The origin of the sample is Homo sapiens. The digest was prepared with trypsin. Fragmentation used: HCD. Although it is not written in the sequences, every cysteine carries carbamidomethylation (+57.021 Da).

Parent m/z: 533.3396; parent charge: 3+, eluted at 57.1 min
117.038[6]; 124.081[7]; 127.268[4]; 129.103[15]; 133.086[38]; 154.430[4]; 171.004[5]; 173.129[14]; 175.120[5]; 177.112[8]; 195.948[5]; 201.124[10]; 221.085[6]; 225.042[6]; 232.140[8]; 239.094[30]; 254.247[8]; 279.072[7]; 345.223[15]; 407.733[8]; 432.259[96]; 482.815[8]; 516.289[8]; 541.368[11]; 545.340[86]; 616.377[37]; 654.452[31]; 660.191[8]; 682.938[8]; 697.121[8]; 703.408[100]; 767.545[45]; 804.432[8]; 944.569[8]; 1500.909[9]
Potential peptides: {"LSIKVLLQSALSLGR": 0.99}
Molecular formula: C72H132N20O20
Intensity explained: 70%
Organism: Homo sapiens
Measured neutral mass: 1596.997 Da
Annotation:
m/z 703.408: y7
m/z 432.259: y4
m/z 545.340: y5
m/z 767.545: b7
m/z 616.377: y6
m/z 654.452: b6
m/z 345.223: y3
m/z 173.129: a2
m/z 541.368: b5
m/z 201.124: b2
m/z 482.815: b9-H2O++
m/z 232.140: y2
m/z 944.569: y9
m/z 175.120: y1